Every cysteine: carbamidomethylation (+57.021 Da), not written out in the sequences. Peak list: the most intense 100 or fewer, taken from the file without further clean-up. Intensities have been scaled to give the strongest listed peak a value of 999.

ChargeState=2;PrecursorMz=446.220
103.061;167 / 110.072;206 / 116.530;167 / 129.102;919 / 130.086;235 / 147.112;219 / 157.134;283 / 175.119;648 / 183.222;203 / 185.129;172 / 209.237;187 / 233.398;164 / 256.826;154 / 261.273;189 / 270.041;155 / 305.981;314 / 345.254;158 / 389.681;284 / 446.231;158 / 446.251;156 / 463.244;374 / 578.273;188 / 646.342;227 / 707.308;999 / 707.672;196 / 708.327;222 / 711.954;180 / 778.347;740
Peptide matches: {"LAEDCKR": 0.99}
Modifications: only the fixed ones
Monoisotopic mass: 890.4280 Da
Explained intensity: 45%
Neutral mass: 890.425 Da
Fragment matches: 157.134 -> a2+, 175.119 -> y1+, 185.129 -> b2+, 389.681 -> y6++, 463.244 -> y3+, 578.273 -> y4+, 707.308 -> y5+, 778.347 -> y6+

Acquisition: Sample: Homo sapiens. Protease: trypsin. Mass spectrometer used: Q Exactive HF.